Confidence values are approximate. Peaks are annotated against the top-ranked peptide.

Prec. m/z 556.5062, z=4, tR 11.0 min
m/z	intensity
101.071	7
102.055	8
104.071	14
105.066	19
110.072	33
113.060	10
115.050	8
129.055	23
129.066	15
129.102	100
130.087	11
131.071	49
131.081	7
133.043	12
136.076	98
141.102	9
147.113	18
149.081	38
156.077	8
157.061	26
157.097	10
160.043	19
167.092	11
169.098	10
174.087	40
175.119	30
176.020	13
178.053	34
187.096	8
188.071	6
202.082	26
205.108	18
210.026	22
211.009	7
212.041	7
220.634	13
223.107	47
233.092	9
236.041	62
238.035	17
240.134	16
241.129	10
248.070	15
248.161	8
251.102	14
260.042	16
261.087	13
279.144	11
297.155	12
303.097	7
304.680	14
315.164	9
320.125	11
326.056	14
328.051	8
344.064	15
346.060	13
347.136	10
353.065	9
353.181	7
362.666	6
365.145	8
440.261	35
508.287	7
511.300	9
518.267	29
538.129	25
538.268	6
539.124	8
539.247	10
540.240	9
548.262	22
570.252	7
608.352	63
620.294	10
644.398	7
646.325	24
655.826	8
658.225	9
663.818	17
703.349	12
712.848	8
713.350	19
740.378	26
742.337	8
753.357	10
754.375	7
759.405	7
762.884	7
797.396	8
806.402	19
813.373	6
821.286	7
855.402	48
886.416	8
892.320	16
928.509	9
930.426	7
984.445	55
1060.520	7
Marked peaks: 147.11 y1 | 248.16 y2 | 753.36 y6 | 1060.52 y9 | 663.82 y11²⁺ | 713.35 y12²⁺ | 762.88 y13²⁺ | 806.40 y14²⁺ | 886.42 y15²⁺ | 620.29 y16³⁺ | 202.08 b2 | 365.15 b3 | 129.10 y1-H2O | 130.09 y1-NH3 | 754.38 y13-NH3²⁺ | 797.40 y14-H2O²⁺ | 347.14 b3-H2O | 174.09 a2 | 102.06 imm E | 110.07 imm H | 133.04 imm C(cam) | 136.08 imm Y
Assignment: NSYSC(+57.02)SVVHEGLHNH(+15.99)HTTK
Confidence: speculative, 35%
Lower-ranked matches: NSYSC(+57.02)SVVHEGLHNHH(+15.99)TTK [speculative, 35%]
Too few site-determining ions to place the modification firmly.
Observed mass: 2221.996 Da

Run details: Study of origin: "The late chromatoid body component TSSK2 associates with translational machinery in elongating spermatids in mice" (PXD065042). This sample is of Mus musculus origin. The peptides result from digestion with trypsin. Note that the data were acquired on Q Exactive HF with HCD fragmentation.